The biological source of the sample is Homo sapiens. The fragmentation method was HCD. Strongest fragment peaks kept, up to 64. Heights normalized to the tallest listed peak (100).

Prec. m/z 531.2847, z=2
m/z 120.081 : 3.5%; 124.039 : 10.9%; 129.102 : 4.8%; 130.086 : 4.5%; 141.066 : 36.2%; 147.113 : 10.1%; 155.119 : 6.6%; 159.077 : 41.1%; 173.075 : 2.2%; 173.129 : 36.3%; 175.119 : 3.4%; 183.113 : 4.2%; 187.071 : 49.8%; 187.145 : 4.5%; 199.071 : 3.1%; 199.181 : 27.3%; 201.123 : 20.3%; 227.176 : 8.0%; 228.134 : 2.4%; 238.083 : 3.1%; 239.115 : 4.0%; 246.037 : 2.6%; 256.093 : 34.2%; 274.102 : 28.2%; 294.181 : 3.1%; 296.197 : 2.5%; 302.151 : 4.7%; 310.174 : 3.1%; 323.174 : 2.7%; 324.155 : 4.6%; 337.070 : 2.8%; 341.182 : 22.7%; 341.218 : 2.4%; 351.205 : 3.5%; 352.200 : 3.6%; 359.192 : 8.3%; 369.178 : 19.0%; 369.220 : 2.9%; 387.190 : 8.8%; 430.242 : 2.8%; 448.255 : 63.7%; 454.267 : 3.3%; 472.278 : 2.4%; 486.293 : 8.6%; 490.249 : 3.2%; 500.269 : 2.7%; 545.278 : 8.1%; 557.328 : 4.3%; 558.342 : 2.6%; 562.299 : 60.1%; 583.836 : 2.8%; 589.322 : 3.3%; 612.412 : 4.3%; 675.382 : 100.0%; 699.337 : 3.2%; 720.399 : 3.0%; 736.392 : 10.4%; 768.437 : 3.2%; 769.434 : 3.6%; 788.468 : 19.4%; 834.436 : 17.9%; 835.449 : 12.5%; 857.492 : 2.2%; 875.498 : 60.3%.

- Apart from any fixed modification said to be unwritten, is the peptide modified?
  None to report.

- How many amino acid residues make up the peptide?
  Residue count: 10.

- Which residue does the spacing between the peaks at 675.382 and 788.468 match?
  Gap of 113.086 observed, consistent with residue mass 113.084 for leucine or isoleucine (L/I).

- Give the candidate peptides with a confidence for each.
  GESLINPGFK (confidence 0.99)

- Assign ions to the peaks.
  120.081 immonium F | 129.102 y1-H2O | 130.086 y1-NH3 | 147.113 y1 | 159.077 a2 | 173.129 SL-CO internal | 183.113 SL-H2O internal | 187.071 b2 | 199.181 LI-CO internal | 201.123 SL internal | 227.176 LI internal | 228.134 IN internal | 256.093 b3-H2O | 274.102 b3 | 294.181 y2 | 302.151 PGF internal | 341.218 LIN internal | 351.205 y3 | 359.192 a4 | 369.178 b4-H2O | 387.190 b4 | 430.242 y4-H2O | 448.255 y4 | 472.278 a5 | 500.269 b5 | 545.278 y5-NH3 | 562.299 y5 | 675.382 y6 | 788.468 y7 | 857.492 y8-H2O | 875.498 y8

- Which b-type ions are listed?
  b2, b3, b4 and b5.

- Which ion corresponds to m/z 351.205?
  Peak m/z 351.205 -> y3: the last 3 residues (GFK), charge 1+.

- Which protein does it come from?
  Protein PAXX (PAXX, Q9BUH6), residues 182 to 191.

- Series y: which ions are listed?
  y1, y2, y3, y4, y5, y6, y7 and y8.